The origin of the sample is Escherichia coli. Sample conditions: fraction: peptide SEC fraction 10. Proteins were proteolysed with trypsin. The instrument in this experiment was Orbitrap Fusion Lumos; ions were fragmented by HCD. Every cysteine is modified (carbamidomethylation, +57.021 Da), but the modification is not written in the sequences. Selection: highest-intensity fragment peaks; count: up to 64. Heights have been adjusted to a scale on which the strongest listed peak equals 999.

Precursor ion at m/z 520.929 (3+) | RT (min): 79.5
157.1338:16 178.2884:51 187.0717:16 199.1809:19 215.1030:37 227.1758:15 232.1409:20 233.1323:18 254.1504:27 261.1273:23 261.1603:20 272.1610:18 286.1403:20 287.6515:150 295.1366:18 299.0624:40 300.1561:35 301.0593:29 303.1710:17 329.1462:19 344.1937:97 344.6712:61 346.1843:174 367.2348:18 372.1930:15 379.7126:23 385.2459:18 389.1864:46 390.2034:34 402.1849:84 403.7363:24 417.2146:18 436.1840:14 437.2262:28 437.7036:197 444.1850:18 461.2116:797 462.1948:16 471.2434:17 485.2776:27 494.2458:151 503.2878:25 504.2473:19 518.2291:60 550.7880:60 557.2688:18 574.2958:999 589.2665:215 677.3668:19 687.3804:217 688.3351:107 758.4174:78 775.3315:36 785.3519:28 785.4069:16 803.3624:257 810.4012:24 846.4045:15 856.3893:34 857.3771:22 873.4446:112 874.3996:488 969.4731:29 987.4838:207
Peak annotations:
* 232.1409 = y2
* 346.1843 = y3
* 461.2116 = y4
* 574.2958 = y5
* 287.6515 = y5^2+
* 687.3804 = y6
* 344.1937 = y6^2+
* 758.4174 = y7
* 379.7126 = y7^2+
* 873.4446 = y8
* 437.2262 = y8^2+
* 261.1273 = b2
* 389.1864 = b3
* 518.2291 = b4
* 589.2665 = b5
* 688.3351 = b6
* 803.3624 = b7
* 874.3996 = b8
* 987.4838 = b9
* 444.1850 = y4-NH3
* 557.2688 = y5-NH3
* 785.3519 = b7-H2O
* 810.4012 = b8-CH4SO
* 856.3893 = b8-H2O
* 857.3771 = b8-NH3
* 969.4731 = b9-H2O
* 233.1323 = a2
* 846.4045 = a8
* 187.0717 = internal-DA
* 199.1809 = internal-LL-CO
* 215.1030 = internal-VD
* 227.1758 = internal-LL
* 286.1403 = internal-AVD
* 300.1561 = internal-EAV
* 329.1462 = internal-QEA
Rank 1: M[+15.9949]LQEAVDALLDNGR
Reliability: very high
Mods: oxidation on M1
Elemental formula: C64H109N19O24S
Calculated monoisotopic mass: 1559.7614 Da
Cleavages seen: 11 of 13
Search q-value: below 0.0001
Protein's organism: Escherichia coli
Residues the ladder does not order: M1-L2, G13-R14